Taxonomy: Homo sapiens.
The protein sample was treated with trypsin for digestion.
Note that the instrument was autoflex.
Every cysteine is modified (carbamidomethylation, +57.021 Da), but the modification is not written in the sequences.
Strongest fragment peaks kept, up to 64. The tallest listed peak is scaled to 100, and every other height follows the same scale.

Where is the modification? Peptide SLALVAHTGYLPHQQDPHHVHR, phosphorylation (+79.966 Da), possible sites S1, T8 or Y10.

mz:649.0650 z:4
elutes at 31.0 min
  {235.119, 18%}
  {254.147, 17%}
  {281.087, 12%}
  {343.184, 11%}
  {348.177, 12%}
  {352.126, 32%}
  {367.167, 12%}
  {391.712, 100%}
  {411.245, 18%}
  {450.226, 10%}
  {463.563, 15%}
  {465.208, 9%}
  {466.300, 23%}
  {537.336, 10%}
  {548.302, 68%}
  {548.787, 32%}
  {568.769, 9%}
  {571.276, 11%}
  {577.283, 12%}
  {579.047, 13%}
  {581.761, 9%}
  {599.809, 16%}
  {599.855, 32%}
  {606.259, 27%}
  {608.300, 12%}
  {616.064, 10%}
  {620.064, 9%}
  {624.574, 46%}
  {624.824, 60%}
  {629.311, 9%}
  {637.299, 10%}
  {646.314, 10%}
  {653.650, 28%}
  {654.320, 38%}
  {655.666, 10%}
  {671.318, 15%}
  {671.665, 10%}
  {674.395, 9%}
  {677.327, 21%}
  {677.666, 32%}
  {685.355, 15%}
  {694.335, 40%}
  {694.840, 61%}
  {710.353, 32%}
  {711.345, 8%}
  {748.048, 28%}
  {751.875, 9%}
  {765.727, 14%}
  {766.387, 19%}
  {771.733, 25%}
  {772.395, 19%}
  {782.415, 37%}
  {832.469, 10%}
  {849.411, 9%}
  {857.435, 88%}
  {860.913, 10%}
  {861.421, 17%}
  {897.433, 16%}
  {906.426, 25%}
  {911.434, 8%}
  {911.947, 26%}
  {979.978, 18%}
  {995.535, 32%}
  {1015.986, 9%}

The modified residue is S1: S(ph)LALVAHTGYLPHQQDPHHVHR. Localization to S1 is in line with b3+ at 352.126, y18+++ at 710.353 and y19+++ at 748.048; localization to T8 is not. Agreement with b3+ at 352.126, y18+++ at 710.353 and y19+++ at 748.048 is found for S1 but not for Y10.

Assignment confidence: 99%
Peak labels:
411.245,y3+
548.302,y4+
685.355,y5+
343.184,y5++
782.415,y6+
391.712,y6++
897.433,y7+
577.283,y9++
694.335,y11++
860.913,y14++
911.434,y15++
979.978,y16++
653.650,y16+++
677.327,y17+++
710.353,y18+++
748.048,y19+++
771.733,y20+++
579.047,y20++++
281.087,b2+
352.126,b3+
465.208,b4+
906.426,b16++
568.769,y9-NH3++
637.299,y10-NH3++
254.147,b3-H3PO4+
466.300,b5-H3PO4+
537.336,b6-H3PO4+
674.395,b7-H3PO4+
832.469,b9-H3PO4+
995.535,b10-H3PO4+
857.435,b16-H3PO4++
624.574,precursor-H3PO4++++
235.119,int(PH)
606.259,int(PHQQD)
608.300,int(PHHVH)
624.824,precursor-H3PO4++++ 13C
677.666,y17+++ 13C
694.840,y11++ 13C
861.421,y14++ 13C